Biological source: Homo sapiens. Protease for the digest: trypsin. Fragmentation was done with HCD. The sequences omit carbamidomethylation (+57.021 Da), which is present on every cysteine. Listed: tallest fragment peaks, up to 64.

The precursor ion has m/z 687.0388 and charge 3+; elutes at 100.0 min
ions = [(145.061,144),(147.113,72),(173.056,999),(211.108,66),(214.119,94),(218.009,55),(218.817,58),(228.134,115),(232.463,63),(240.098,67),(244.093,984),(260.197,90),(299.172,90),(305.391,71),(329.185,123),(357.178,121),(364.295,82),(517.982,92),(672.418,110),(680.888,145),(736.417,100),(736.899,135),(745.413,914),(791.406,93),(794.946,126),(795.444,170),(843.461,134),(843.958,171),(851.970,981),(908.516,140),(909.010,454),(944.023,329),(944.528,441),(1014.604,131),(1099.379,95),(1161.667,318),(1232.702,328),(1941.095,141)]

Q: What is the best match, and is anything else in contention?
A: (carb)-EAINVEQAFQTIARNALK, probability 99%

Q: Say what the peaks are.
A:
145.061	a1
147.113	y1
173.056	b1
214.119	int(NV)
228.134	int(IN)
244.093	b2
260.197	y2
299.172	int(AIN)
329.185	a3
357.178	b3
672.418	y6
680.888	y12++
736.417	y13-H2O++
736.899	y13-NH3++
745.413	y13++
794.946	y14++
795.444	y14++ isotope
843.461	y15-NH3++
843.958	y15-NH3++ isotope
851.970	y15++
908.516	y16++
944.023	y17++
944.528	y17++ isotope
1014.604	y9
1161.667	y10
1232.702	y11

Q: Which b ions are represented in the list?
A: b1, b2 and b3.

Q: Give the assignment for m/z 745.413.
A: The peak at m/z 745.413 is the ion y13++, which here means the last 13 residues (EQAFQTIARNALK), charge 2+.